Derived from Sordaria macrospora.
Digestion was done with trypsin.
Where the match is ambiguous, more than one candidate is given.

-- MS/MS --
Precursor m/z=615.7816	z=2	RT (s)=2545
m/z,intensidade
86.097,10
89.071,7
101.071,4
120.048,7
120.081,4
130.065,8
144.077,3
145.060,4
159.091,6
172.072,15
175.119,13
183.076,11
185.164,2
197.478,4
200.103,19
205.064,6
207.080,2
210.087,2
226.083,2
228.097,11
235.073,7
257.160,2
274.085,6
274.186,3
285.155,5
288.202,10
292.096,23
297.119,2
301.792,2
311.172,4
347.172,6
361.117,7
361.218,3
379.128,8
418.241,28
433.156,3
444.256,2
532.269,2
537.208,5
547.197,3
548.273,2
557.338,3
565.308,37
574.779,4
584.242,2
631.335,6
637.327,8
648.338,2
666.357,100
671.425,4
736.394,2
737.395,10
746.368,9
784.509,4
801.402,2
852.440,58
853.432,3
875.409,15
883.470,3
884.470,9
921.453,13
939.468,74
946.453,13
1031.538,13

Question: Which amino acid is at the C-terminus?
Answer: The residue is arginine (R).

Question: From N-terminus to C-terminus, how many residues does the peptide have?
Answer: 11 residues.

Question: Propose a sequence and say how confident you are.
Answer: {"SGM(ox)SWTFGSVR": "firm"}

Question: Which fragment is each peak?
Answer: 120.081 Imm-F; 145.060 b(2); 159.091 Imm-W; 175.119 y(1); 205.064 internal GM(ox); 207.080 internal M(ox)S-CO; 228.097 b(3)-CH4SO; 235.073 internal M(ox)S; 257.160 y(2)-NH3; 274.085 b(3)-H2O; 274.186 y(2); 292.096 b(3); 361.117 b(4)-H2O; 361.218 y(3); 379.128 b(4); 418.241 y(4); 547.197 b(5)-H2O; 565.308 y(5); 666.357 y(6); 852.440 y(7); 921.453 y(8)-H2O; 939.468 y(8)
Likely interfering peptide: AQFFVGQAAYK [z=2] - 200.103 b(2); 347.172 b(3); 637.327 y(6); 736.394 y(7); 883.470 y(8)